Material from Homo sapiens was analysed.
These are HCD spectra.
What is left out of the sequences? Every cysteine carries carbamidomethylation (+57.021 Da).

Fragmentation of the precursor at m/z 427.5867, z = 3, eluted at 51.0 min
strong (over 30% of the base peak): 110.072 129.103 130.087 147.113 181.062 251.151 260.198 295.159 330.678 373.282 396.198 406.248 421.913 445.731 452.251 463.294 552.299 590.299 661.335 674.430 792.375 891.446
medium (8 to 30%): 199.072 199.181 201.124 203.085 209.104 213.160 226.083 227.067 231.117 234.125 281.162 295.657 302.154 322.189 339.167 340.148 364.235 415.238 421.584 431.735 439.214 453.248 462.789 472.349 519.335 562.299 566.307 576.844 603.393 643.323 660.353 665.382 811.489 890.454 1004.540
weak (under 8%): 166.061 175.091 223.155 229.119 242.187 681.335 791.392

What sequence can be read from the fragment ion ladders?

The precursor, m/z 427.5867 with charge state 3+, has neutral mass 1279.738 Da.

For the y series, read from the C-terminus and start from water plus a proton (19.018):
y1 147.113: +128.095 = K
y2 260.198: +113.085 = L/I
y3 373.282: +113.084 = L/I
y4 472.349: +99.067 = V
y5 603.393: +131.044 = M
y6 674.430: +71.037 = A
y7 811.489: +137.059 = H
From the final y ion to the full peptide (MH+): 469.26 = a gap, left open

Result: [gap 469.26]HAMVLLK, incomplete where a mass is shown. Mass does not tell L from I, so L stands for either.

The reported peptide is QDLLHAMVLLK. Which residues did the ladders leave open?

Gap 469.26 -> QDLL (469.254)
Total: 1279.732 Da calculated, 1279.738 Da from the precursor.

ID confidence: 99%
Assigned peaks: 110.072 -> imm H, 129.103 -> y1-H2O, 130.087 -> y1-NH3, 147.113 -> y1, 175.091 -> AM-CO internal, 201.124 -> DL-CO internal, 203.085 -> AM internal, 209.104 -> HA internal, 213.160 -> VL internal, 223.155 -> LH-CO internal, 226.083 -> b2-H2O, 227.067 -> b2-NH3, 229.119 -> DL internal, 231.117 -> MV internal, 242.187 -> y2-H2O, 251.151 -> LH internal, 260.198 -> y2, 295.159 -> b5-H2O^2, 302.154 -> AMV internal, 322.189 -> LHA internal, 330.678 -> b6-H2O^2, 339.167 -> b3-H2O, 340.148 -> b3-NH3, 364.235 -> LLH internal, 373.282 -> y3, 396.198 -> b7-H2O^2, 406.248 -> y7^2, 415.238 -> AMVL internal, 421.584 -> prec-H2O^3, 421.913 -> prec-NH3^3, 439.214 -> HAMV internal, 445.731 -> b8-H2O^2, 452.251 -> b4-H2O, 462.789 -> y8^2, 472.349 -> y4, 519.335 -> y9^2, 576.844 -> y10^2, 590.299 -> b5-NH3, 603.393 -> y5, 660.353 -> b6-H2O, 661.335 -> b6-NH3, 674.430 -> y6, 791.392 -> b7-H2O, 792.375 -> b7-NH3, 811.489 -> y7, 890.454 -> b8-H2O, 891.446 -> b8-NH3